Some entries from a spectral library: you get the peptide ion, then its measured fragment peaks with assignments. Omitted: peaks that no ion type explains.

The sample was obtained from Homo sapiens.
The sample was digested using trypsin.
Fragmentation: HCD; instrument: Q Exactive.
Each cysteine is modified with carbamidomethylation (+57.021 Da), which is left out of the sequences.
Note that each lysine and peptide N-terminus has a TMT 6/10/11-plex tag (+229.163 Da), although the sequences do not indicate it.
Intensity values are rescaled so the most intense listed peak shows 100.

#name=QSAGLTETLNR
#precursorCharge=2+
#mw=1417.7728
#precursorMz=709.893
| m/z (Th) | Relative | ion |
| ---: | ---: | ---: |
| 158.092 | 13 | y1-17 |
| 175.119 | 60 | y1 |
| 230.170 | 100 | whole tag |
| 272.136 | 5 | y2-17 |
| 330.233 | 31 | a1 |
| 332.144 | 8 | int. TET |
| 358.229 | 36 | b1 |
| 385.221 | 9 | y3-17 |
| 445.259 | 11 | b2 |
| 488.301 | 12 | a3 |
| 503.295 | 36 | y4 |
| 516.299 | 12 | b3 |
| 573.319 | 33 | b4 |
| 686.404 | 27 | b5 |
| 700.892 | 10 | precursor-18^2+ |
| 701.378 | 22 | precursor-17^2+ |
| 787.449 | 13 | b6 |
| 903.490 | 9 | y8 |
| 916.491 | 27 | b7 |
| 974.527 | 9 | y9 |
| 1061.557 | 39 | y10 |
$$$$
Posterior probability: 99%

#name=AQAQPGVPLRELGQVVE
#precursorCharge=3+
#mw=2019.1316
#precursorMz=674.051
| m/z (Th) | Relative | ion |
| ---: | ---: | ---: |
| 148.060 | 22 | y1 |
| 155.081 | 15 | int. PG |
| 186.087 | 5 | int. GQ |
| 230.170 | 35 | whole tag |
| 247.129 | 23 | y2 |
| 254.150 | 5 | int. PGV |
| 273.212 | 8 | a1 |
| 301.207 | 18 | b1 |
| 401.271 | 4 | a2 |
| 429.266 | 40 | b2 |
| 472.308 | 10 | a3 |
| 500.303 | 33 | b3 |
| 600.368 | 14 | a4 |
| 628.362 | 86 | b4 |
| 666.396 | 5 | int. PLRELG |
| 688.898 | 5 | b11^2+ |
| 745.444 | 7 | b12^2+ |
| 773.950 | 21 | b13^2+ |
| 782.436 | 29 | b6 |
| 829.462 | 6 | b14-17^2+ |
| 837.978 | 100 | b14^2+ |
| 853.513 | 7 | a7 |
| 881.504 | 23 | b7 |
| 887.511 | 6 | b15^2+ |
| 1139.641 | 29 | y10 |
$$$$
Posterior probability: 99%

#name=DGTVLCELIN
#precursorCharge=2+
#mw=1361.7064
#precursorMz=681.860
| m/z (Th) | Relative | ion |
| ---: | ---: | ---: |
| 133.043 | 13 | imm C(cam) |
| 133.061 | 12 | y1 |
| 183.113 | 8 | int. TV-18 |
| 199.181 | 5 | int. LI-28 |
| 201.123 | 4 | int. TV |
| 215.139 | 5 | int. EL-28 |
| 225.123 | 2 | int. EL-18 |
| 227.176 | 2 | int. LI |
| 229.119 | 4 | y2-17 |
| 230.170 | 24 | whole tag |
| 243.134 | 3 | int. EL |
| 246.145 | 6 | y2 |
| 262.085 | 4 | int. CE-28 |
| 274.122 | 3 | int. LC |
| 290.081 | 20 | int. CE |
| 345.198 | 7 | b1 |
| 402.219 | 4 | b2 |
| 403.165 | 8 | int. LCE |
| 475.271 | 7 | a3 |
| 485.257 | 6 | b3-18 |
| 503.267 | 37 | b3 |
| 574.340 | 17 | a4 |
| 584.325 | 6 | b4-18 |
| 602.335 | 100 | b4 |
| 715.420 | 65 | b5 |
| 847.457 | 10 | a6 |
| 875.451 | 27 | b6 |
| 976.499 | 20 | a7 |
| 1004.492 | 69 | b7 |
| 1089.586 | 4 | a8 |
| 1117.575 | 7 | b8 |
$$$$
Posterior probability: 99%

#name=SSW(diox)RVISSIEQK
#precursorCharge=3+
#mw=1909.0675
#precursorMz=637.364
| m/z (Th) | Relative | ion |
| ---: | ---: | ---: |
| 230.170 | 100 | whole tag |
| 289.206 | 4 | a1 |
| 317.203 | 5 | b1 |
| 376.275 | 68 | y1 |
| 389.705 | 21 | b4^2+ |
| 404.235 | 14 | b2 |
| 487.308 | 9 | y2-17 |
| 504.335 | 37 | y2 |
| 582.813 | 16 | b8^2+ |
| 622.303 | 39 | b3 |
| 631.357 | 6 | precursor-18^3+ |
| 633.378 | 33 | y3 |
| 639.362 | 7 | b9^2+ |
| 644.891 | 7 | y9^2+ |
| 703.881 | 8 | b10^2+ |
| 746.461 | 6 | y4 |
| 761.376 | 21 | b4-17 |
| 833.493 | 16 | y5 |
| 860.447 | 32 | b5-17 |
| 920.525 | 25 | y6 |
| 1033.608 | 8 | y7 |
| 1132.667 | 9 | y8 |
| 1406.748 | 9 | b10 |
$$$$
Posterior probability: 90%

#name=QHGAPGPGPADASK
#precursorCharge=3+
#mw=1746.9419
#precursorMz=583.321
| m/z (Th) | Relative | ion |
| ---: | ---: | ---: |
| 141.102 | 9 | int. AP-28 |
| 155.081 | 33 | int. PG |
| 169.097 | 8 | int. AP |
| 212.103 | 9 | int. GPG |
| 226.118 | 5 | int. GAP |
| 230.170 | 71 | whole tag |
| 248.148 | 27 | b2^2+ |
| 252.134 | 6 | int. PGP |
| 276.658 | 82 | b3^2+ |
| 284.124 | 20 | int. PAD |
| 309.156 | 26 | int. PGPG |
| 312.177 | 52 | b4^2+ |
| 323.171 | 6 | int. APGP |
| 330.234 | 18 | a1 |
| 358.229 | 39 | b1 |
| 376.275 | 38 | y1 |
| 389.213 | 34 | b6^2+ |
| 409.234 | 20 | y6^2+ |
| 438.196 | 4 | int. PGPAD |
| 457.246 | 21 | b8-18^2+ |
| 463.307 | 68 | y2 |
| 466.250 | 15 | b8^2+ |
| 467.294 | 6 | a2 |
| 486.271 | 18 | y8^2+ |
| 495.289 | 35 | b2 |
| 534.345 | 91 | y3 |
| 552.310 | 76 | b3 |
| 563.313 | 7 | y10^2+ |
| 595.351 | 50 | a4 |
| 623.346 | 100 | b4 |
| 649.373 | 62 | y4 |
| 777.421 | 23 | b6 |
| 817.464 | 39 | y6 |
| 874.479 | 31 | b7 |
| 931.498 | 17 | b8 |
$$$$
Posterior probability: 99%